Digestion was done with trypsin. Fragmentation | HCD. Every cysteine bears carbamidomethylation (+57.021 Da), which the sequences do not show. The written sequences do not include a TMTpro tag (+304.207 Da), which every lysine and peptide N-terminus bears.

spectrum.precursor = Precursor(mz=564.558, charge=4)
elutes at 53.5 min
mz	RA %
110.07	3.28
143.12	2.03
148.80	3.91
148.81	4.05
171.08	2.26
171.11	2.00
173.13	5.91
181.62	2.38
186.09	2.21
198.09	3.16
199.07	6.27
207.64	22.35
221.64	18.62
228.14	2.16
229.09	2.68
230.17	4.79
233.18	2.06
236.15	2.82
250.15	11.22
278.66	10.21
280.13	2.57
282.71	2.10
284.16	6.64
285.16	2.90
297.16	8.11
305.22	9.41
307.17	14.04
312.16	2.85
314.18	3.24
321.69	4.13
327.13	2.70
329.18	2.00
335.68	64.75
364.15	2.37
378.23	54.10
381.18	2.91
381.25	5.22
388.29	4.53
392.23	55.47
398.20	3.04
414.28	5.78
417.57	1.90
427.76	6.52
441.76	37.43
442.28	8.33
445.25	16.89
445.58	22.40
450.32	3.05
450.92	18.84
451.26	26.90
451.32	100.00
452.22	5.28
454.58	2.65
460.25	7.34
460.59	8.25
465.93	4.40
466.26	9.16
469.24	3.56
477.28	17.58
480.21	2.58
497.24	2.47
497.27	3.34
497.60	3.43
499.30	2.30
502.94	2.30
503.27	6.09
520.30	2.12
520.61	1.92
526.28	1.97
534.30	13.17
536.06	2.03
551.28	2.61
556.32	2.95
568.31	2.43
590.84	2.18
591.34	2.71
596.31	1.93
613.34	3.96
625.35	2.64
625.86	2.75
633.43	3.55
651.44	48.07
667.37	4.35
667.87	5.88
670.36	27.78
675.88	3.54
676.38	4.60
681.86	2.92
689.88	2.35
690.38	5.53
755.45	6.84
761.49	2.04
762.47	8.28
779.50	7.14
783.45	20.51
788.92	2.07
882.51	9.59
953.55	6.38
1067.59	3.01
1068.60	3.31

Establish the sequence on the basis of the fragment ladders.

Converting the precursor at m/z 564.558 (4+) to neutral mass gives 2254.203 Da.

The y-ion series, read from the C-terminus, with a start of 19.018 (water plus a proton):
y1 451.32: +432.30 = K(+304.21)
y3 651.44: +200.12 = possibly L/I + S, or T + V
y4 779.50: +128.06 = Q
Going from the last y ion to the whole peptide (MH+): 1475.71 = residues not identified by this step

Starting from a proton (1.007), the b series reads from the N-terminus:
b1 442.28: +441.27 = H with the terminal +304.21
b2 499.30: +57.02 = G
b3 556.32: +57.02 = G
b4 613.34: +57.02 = G
b5 670.36: +57.02 = G
b6 783.45: +113.09 = L/I
b7 882.51: +99.06 = V
b8 953.55: +71.04 = A
b9 1067.59: +114.04 = N

b 1067.59 plus y 779.50 differs from the neutral mass plus two protons by 409.13 = residues not identified by this step

Combined: HGGGGLVAN[409.13 Da]Q[200.12 Da]K. These steps give only the mass of each gap. Any L could be I.

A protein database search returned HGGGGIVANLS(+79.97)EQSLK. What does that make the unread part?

- LS(+79.97)E: calculated 409.125, observed 409.13
- SL: calculated 200.116, observed 200.12
The peptide's calculated mass is 2254.197 Da.

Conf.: 0.99
Annotation: 110.07 = Imm-H | 143.12 = internal GI-CO | 171.11 = internal GI | 186.09 = internal AN | 221.64 = b(1)²⁺ | 228.14 = internal NL | 229.09 = internal GGGG | 250.15 = b(2)²⁺ | 278.66 = b(3)²⁺ | 282.71 = y(2)²⁺ | 285.16 = internal VAN | 305.22 = intact tag | 307.17 = b(4)²⁺ | 329.18 = internal QSL | 335.68 = b(5)²⁺ | 381.25 = y(4)-H2O²⁺ | 392.23 = b(6)²⁺ | 414.28 = a(1) | 441.76 = b(7)²⁺ | 442.28 = b(1) | 451.32 = y(1) | 477.28 = b(8)²⁺ | 499.30 = b(2) | 534.30 = b(9)²⁺ | 556.32 = b(3) | 590.84 = b(10)²⁺ | 591.34 = b(10)²⁺ isotope | 613.34 = b(4) | 625.35 = b(11)-H3PO4²⁺ | 625.86 = b(11)-H3PO4²⁺ isotope | 633.43 = y(3)-H2O | 651.44 = y(3) | 670.36 = b(5) | 689.88 = b(12)-H3PO4²⁺ | 755.45 = a(6) | 761.49 = y(4)-H2O | 762.47 = y(4)-NH3 | 779.50 = y(4) | 783.45 = b(6) | 882.51 = b(7) | 953.55 = b(8) | 1067.59 = b(9) | 1068.60 = b(9) isotope